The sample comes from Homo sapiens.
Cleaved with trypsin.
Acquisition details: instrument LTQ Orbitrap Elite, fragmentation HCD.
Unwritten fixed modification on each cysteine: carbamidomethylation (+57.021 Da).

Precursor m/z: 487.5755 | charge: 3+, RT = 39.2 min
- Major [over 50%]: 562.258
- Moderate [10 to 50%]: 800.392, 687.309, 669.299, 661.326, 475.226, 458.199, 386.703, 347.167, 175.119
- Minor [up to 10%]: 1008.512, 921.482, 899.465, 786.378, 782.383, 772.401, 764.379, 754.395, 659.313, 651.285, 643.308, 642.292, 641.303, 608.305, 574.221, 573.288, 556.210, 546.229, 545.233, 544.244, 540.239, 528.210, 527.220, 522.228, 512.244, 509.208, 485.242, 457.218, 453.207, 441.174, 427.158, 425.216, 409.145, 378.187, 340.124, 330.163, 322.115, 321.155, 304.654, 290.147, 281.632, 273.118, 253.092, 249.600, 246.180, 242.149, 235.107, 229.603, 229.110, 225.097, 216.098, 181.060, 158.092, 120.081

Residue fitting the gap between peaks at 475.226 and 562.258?
Here the gap is 87.032, a match for serine (S) with its residue mass of 87.032.

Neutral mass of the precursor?
The expression (m/z − 1.00728) × 3 evaluates to 1459.705 Da.

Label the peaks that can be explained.
- y1 +R, 175.119
- y2 +D, 290.147
- y3 +G, 347.167
- y4 +Q, 475.226
- y5 +S, 562.258
- y5++, 281.632
- y6 +V, 661.326
- y8 +FL, 921.482
- y9 +S, 1008.512
- y10++ +H, 573.288
- b4, 453.207
- b5 +S, 540.239
- b6 +F, 687.309
- b7 +L, 800.392
- b8 +V, 899.465
- y1-NH3, 158.092
- y2-NH3, 273.118
- y4-H2O, 457.218
- y4-NH3, 458.199
- y4-H2O++, 229.110
- y4-NH3++, 229.603
- y5-H2O, 544.244
- y5-NH3, 545.233
- b5-H2O, 522.228
- b6-H2O, 669.299
- b7-H2O, 782.383
- a4, 425.216
- a5, 512.244
- a6, 659.313
- a7, 772.401
- internal-SQ, 216.098
- internal-HS, 225.097
- internal-SF, 235.107
- internal-DH, 253.092
- internal-SDH-H2O, 322.115
- internal-SDH, 340.124
- internal-SDHS, 427.158
- imm(F), 120.081

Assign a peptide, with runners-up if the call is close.
LSDHSFLVSQGDR - very high, 99%

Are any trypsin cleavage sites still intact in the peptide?
Zero.

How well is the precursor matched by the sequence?
The computed m/z is 487.5758; the error is therefore -0.6 ppm.